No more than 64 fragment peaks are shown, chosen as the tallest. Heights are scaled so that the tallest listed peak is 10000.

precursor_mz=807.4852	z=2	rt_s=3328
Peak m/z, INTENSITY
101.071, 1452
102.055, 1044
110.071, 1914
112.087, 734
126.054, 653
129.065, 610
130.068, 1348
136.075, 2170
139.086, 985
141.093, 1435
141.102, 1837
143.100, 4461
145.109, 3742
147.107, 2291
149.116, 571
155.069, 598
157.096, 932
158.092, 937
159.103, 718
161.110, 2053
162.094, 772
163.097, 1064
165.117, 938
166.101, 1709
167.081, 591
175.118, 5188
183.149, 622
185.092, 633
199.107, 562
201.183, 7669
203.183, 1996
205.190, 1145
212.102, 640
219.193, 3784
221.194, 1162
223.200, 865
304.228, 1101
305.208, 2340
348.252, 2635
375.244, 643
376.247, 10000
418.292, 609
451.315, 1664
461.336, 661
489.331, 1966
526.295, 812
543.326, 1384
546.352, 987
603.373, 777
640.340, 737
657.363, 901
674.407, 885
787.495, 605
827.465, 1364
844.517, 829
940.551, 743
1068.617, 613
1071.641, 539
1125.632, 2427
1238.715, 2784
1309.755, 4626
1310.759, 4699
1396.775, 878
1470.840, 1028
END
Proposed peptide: (itraq8)-ALGGALGINPSLAR
Certainty: 99%
Monoisotopic mass: 1612.9567 Da
Error: -0.6 ppm
Intensity explained: 35%
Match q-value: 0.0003
Measured neutral mass: 1612.956 Da
Order not shown by the fragments: P10-A13
Marked peaks:
- 112.087: immonium R-17
- 158.092: y1-17
- 175.118: y1
- 348.252: a1
- 376.247: b1
- 461.336: a2
- 489.331: b2
- 526.295: y5-17
- 543.326: y5
- 546.352: b3
- 603.373: b4
- 640.340: y6-17
- 657.363: y6
- 674.407: b5
- 787.495: b6
- 827.465: y8
- 844.517: b7
- 940.551: y9
- 1068.617: y11
- 1071.641: b9
- 1125.632: y12
- 1238.715: y13

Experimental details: organism=Drosophila melanogaster. The study asks how Wolbachia (wMel) infection changes the phosphoproteome of the male reproductive system of Drosophila melanogaster, in relation to spermatogenesis. Male reproductive systems from Wolbachia-infected flies and uninfected (Wolbachia-free) flies were compared in three biological replicates each using iTRAQ labelling and phosphopeptide enrichment. Sample details: material: male reproductive system (testis, accessory gland, ejaculatory duct, ejaculatory bulb); extract: TiO2 phosphopeptide enrichment; mixed conditions: Wolbachia wMel-infected and uninfected males, 3 replicates each. The proteins were cleaved with trypsin. Setup: Q Exactive HF, HCD.